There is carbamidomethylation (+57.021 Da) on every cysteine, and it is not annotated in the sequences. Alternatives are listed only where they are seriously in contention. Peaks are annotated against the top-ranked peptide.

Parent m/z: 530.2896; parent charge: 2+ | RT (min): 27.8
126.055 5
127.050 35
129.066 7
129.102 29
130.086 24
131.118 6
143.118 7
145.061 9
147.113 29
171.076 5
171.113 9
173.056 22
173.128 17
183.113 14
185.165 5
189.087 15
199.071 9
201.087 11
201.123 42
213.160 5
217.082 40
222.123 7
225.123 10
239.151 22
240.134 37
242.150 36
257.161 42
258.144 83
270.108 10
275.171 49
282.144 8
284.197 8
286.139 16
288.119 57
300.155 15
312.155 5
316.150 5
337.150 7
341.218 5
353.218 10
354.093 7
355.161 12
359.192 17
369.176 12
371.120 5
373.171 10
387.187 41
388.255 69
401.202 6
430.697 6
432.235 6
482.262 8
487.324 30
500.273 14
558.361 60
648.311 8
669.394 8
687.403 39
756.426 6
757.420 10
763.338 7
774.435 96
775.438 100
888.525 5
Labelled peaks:
147.113 y1 +K
275.171 y2 +Q
388.255 y3 +I
487.324 y4 +V
558.361 y5 +A
687.403 y6 +E
774.435 y7 +S
173.056 b2 +GD
286.139 b3 +I
373.171 b4 +S
129.102 y1-H2O
130.086 y1-NH3
257.161 y2-H2O
669.394 y6-H2O
756.426 y7-H2O
355.161 b4-H2O
145.061 a2
258.144 a3
143.118 int(AV-CO)
171.113 int(AV)
173.128 int(IS-CO)
183.113 int(IS-H2O)
185.165 int(VI-CO)
189.087 int(SE-CO)
199.071 int(SE-H2O)
201.087 int(EA)
201.123 int(IS)
213.160 int(VI)
217.082 int(SE)
242.150 int(IQ)
270.108 int(SEA-H2O)
282.144 int(EAV-H2O)
284.197 int(AVI)
288.119 int(SEA)
300.155 int(EAV)
316.150 int(DIS)
341.218 int(VIQ)
387.187 int(SEAV)
401.202 int(ISEA)
Proposed peptide: GDISEAVIQK
Probability: 0.99
PTMs: none
Molecular formula: C45H78N12O17
Calculated mass: 1058.5608 Da
Bond coverage: 8 of 9
Source protein: Guanine deaminase (GDA, Q9Y2T3)
Residues: 418-427
Order taken from the database: G1-D2

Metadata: In terms of species, the sample is from Homo sapiens. Frag. method: HCD.